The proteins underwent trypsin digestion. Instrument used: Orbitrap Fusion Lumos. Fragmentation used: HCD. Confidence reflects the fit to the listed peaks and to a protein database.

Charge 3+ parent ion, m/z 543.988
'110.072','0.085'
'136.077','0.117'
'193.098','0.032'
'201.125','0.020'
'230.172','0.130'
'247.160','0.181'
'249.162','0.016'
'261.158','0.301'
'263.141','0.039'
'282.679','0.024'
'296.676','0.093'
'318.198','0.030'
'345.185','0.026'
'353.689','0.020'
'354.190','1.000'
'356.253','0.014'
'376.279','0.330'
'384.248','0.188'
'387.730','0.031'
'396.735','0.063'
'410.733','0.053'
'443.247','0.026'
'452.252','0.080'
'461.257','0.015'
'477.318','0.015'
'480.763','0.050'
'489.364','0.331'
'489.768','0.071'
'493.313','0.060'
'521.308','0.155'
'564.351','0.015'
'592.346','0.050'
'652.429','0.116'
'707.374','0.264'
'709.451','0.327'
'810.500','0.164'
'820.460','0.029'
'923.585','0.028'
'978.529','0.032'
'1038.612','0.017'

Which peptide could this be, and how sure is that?
(+229.16)-PGHADLTGYLK(+229.16)
Estimated confidence: 99%

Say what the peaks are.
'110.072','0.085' imm H
'136.077','0.117' imm Y
'193.098','0.032' ?
'201.125','0.020' ?
'230.172','0.130' intact tag
'247.160','0.181' ?
'249.162','0.016' ?
'261.158','0.301' b3^2
'263.141','0.039' ?
'282.679','0.024' ?
'296.676','0.093' b4^2
'318.198','0.030' ?
'345.185','0.026' b5-18^2
'353.689','0.020' ?
'354.190','1.000' b5^2
'356.253','0.014' a2
'376.279','0.330' y1
'384.248','0.188' b2
'387.730','0.031' ?
'396.735','0.063' ?
'410.733','0.053' b6^2
'443.247','0.026' ?
'452.252','0.080' b7-18^2
'461.257','0.015' b7^2
'477.318','0.015' ?
'480.763','0.050' b8-18^2
'489.364','0.331' y2
'489.768','0.071' b8^2
'493.313','0.060' a3
'521.308','0.155' b3
'564.351','0.015' a4
'592.346','0.050' b4
'652.429','0.116' y3
'707.374','0.264' b5
'709.451','0.327' y4
'810.500','0.164' y5
'820.460','0.029' b6
'923.585','0.028' y6
'978.529','0.032' b8
'1038.612','0.017' y7

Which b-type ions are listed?
b2, b3, b4, b5, b6, b7 and b8.

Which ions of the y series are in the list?
y1, y2, y3, y4, y5, y6 and y7.

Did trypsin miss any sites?
No.

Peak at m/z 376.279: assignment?
The identity of the m/z 376.279 peak is y1: the last residue (K), charge 1+.